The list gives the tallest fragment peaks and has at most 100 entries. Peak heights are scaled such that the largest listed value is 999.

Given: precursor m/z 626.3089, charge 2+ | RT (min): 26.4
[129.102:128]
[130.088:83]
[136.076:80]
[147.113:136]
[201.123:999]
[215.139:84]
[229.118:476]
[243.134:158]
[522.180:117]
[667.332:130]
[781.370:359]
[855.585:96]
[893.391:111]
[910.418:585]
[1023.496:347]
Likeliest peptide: DLLENYDEIK
Confidence: confident, 99%
Modifications: none | Calculated mass: 1250.6030 Da | Precursor mass error: +0.2 ppm | Explained intensity: 98% | Bonds covered: 5 of 9 | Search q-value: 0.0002 | Protein match: Lysine--tRNA ligase (lysS, A0A4P9C887) | Stretches of unproven order: D1-L2, Y6-I9
Peak annotations: {"y_1": 147.113, "y_5": 667.332, "y_6": 781.370, "y_7": 910.418, "y_8": 1023.496, "b_2": 229.118, "y_1-H2O": 129.102, "y_1-NH3": 130.088, "y_7-NH3": 893.391, "a_2": 201.123, "LE-CO internal": 215.139, "LE internal": 243.134, "ENYD internal": 522.180, "immonium Y": 136.076}

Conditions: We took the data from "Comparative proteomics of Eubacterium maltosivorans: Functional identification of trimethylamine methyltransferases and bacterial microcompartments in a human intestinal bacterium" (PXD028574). The sample comes from Eubacterium maltosivorans. Eubacterium maltosivorans, a human gut bacterium, was grown on different quaternary amines (carnitine, choline, betaine) and a further condition to identify proteins such as trimethylamine methyltransferases and bacterial microcompartment proteins involved in their degradation. Each condition was done in two biological replicates and analysed by shotgun proteomics. Experimental condition: material: cells; medium: basal medium with 2.5 g/L peptone and 2.5 g/L yeast extract; time: late exponential phase. The proteins had been digested by trypsin. Instrument: Orbitrap Exploris 480; fragmentation: HCD.